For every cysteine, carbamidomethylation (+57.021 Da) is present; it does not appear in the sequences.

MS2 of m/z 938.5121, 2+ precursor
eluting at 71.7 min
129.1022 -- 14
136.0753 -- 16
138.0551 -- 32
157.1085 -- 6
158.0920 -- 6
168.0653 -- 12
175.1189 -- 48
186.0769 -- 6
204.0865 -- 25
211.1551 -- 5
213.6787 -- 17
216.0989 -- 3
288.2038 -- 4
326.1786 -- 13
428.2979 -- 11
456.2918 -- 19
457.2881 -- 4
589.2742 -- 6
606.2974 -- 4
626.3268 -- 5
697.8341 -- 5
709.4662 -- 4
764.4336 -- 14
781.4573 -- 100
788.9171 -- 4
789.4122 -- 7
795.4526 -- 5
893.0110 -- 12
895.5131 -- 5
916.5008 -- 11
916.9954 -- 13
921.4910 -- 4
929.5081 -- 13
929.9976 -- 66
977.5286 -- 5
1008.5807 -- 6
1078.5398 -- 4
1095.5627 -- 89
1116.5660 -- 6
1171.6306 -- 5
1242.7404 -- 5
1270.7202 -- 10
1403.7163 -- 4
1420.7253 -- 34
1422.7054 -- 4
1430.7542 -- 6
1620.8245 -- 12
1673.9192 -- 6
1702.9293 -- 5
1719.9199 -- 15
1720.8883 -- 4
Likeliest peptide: RVSIPLDNLYVCGTLR
Match confidence: 99%
Alternatives: none close
Modifications: only the fixed ones
Elemental formula: C82H138N24O24S
Intensity explained: 70%
Organism: Dreissena polymorpha
Precursor neutral mass: 1875.010 Da
Fragment matches: 136.0753 (imm Y); 157.1085 (y1-H2O); 158.0920 (y1-NH3); 175.1189 (y1); 288.2038 (y2); 326.1786 (b3-NH3); 428.2979 (a4); 456.2918 (b4); 589.2742 (y5-NH3); 606.2974 (y5); 764.4336 (b7-NH3); 781.4573 (b7); 895.5131 (b8); 929.5081 (parent-H2O++); 929.9976 (parent-NH3++); 1008.5807 (b9); 1078.5398 (y9-NH3); 1095.5627 (y9); 1171.6306 (b10); 1270.7202 (b11); 1403.7163 (y12-NH3); 1420.7253 (y12); 1430.7542 (b12); 1620.8245 (y14); 1719.9199 (y15)

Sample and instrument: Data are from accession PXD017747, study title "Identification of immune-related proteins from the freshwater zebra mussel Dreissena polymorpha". The sample under study is from Dreissena polymorpha. Hemolymph centrifuged into hemocytes (Tri-reagent extraction) and plasma (acetone precipitation); short SDS-PAGE migration, single band, trypsin digestion; nanoLC C18 90 min gradient, Q Exactive HF data-dependent Top20, spectral counting. The sample was digested using trypsin. The mass spectrometer used for acquisition was Q Exactive HF.